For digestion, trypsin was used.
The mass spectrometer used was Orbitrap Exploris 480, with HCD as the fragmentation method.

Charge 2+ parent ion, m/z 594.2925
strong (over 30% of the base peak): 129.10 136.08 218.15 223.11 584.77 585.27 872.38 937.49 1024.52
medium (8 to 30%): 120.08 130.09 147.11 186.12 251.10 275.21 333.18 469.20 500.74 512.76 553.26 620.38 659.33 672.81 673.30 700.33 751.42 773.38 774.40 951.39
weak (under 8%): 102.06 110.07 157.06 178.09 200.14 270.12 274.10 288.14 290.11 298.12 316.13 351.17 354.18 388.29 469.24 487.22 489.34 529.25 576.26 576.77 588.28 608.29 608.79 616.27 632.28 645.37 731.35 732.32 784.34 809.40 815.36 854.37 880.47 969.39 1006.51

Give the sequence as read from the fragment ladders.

Neutral precursor mass: 1186.570 Da, from m/z 594.2925 at charge 2+.

y ions, from the C-terminus, starting at water plus a proton (19.018):
y1 147.11: +128.09 = K
y2 275.21: +128.10 = K
y3 388.29: +113.08 = L/I
y4 489.34: +101.05 = T
y5 620.38: +131.04 = M
y6 751.42: +131.04 = M
y7 880.47: +129.05 = E
y8 937.49: +57.02 = G
y9 1024.52: +87.03 = S
Last y ion to whole peptide (MH+): 163.06 = Y

Sequence matched: YSGEMMTLKK (theoretical mass 1186.573 Da). These steps cannot tell L from I.

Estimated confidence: near certain
What each peak is:
y1: 147.11
y2: 275.21
y3: 388.29
y4: 489.34
y5: 620.38
y6: 751.42
y7: 880.47
y8: 937.49
y9: 1024.52
y9^2+: 512.76
b2: 251.10
y1-18: 129.10
y1-17: 130.09
y9-18: 1006.51
b3-18: 290.11
a2: 223.11
SGE internal: 274.10
immonium E: 102.06
immonium Y: 136.08